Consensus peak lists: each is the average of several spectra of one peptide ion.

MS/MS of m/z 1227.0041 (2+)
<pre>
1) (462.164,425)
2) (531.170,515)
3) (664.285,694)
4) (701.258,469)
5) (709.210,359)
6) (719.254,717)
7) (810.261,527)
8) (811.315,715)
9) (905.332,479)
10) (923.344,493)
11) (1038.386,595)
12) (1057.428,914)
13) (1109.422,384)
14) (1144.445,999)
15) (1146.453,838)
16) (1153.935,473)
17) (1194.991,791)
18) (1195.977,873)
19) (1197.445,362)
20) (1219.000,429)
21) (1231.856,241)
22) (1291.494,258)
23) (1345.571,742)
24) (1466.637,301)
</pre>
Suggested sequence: C[+57.0215]SDVSC[+57.0215]TIDASLSM[+15.9949]VM[+15.9949]GDDMVK
Match confidence: 85%
Other contenders: C[+57.0215]SDVSC[+57.0215]TIDASLSM[+15.9949]VMGDDM[+15.9949]VK, probability 5%
Mods: carbamidomethylation on C1, carbamidomethylation on C6, oxidation on M14 and oxidation on M16 | Elemental formula: C95H161N25O40S5 | Calculated mass: 2451.9936 Da | Matched intensity: 62% | Bond coverage: 10 of 21 | Order not fixed by the main ion series: C1-V4, S5-C6, S11-L12, M14-V15, G17-K22
Peak identities under the best match:
* 462.164 = b4
* 531.170 = b5-H2O
* 664.285 = y6
* 709.210 = b6
* 810.261 = b7
* 811.315 = y7
* 905.332 = b8-H2O
* 923.344 = b8
* 1038.386 = b9
* 1057.428 = y9
* 1109.422 = b10
* 1144.445 = y10
* 1194.991 = prec-CH4SO(2+)
* 1291.494 = b12-H2O
* 1466.637 = y14-CH4SO

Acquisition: Species sampled: Zea mays. Fragmented by CID.